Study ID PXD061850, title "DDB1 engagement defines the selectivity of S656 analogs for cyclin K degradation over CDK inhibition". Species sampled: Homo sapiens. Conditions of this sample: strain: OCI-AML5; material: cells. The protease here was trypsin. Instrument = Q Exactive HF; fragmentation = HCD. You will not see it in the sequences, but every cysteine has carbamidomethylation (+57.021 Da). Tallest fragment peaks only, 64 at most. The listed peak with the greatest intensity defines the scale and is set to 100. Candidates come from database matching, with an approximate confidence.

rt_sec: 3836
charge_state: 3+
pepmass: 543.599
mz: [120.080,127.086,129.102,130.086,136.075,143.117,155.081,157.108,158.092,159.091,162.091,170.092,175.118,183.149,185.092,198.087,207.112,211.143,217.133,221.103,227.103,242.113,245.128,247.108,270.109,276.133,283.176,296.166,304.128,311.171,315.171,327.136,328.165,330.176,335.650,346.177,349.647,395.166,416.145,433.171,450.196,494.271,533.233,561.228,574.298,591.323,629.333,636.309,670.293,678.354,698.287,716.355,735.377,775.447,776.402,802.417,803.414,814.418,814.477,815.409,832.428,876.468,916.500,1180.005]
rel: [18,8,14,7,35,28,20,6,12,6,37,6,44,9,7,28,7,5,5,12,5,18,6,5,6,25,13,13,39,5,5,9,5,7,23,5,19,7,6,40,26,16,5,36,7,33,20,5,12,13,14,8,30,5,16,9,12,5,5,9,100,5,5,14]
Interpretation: (+26.02)-YNEQHVPGSPFTAR - probable, 90%
Mods: an acetaldehyde adduct on the N-terminus
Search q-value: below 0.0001
Source protein: Filamin-A (FLNA, P21333)
Observed mass: 1627.775 Da
Interpreted peaks:
120.080	Imm-F
127.086	PG-CO internal
136.075	Imm-Y
155.081	PG internal
157.108	y1-H2O+
158.092	y1-NH3+
162.091	a1+
175.118	y1+
185.092	SP internal
217.133	PF-CO internal
242.113	PGS internal
245.128	PF internal
276.133	a2+
296.166	y5++
304.128	b2+
328.165	PFT-H2O internal
330.176	y3-NH3+
346.177	PFT internal
349.647	b5++
395.166	EQH internal
416.145	b3-NH3+
433.171	b3+
494.271	y4+
533.233	a4+
561.228	b4+
574.298	y5-NH3+
591.323	y5+
670.293	a5+
678.354	y6+
698.287	b5+
735.377	y7+
814.418	y8-H2O+
815.409	y8-NH3+
832.428	y8+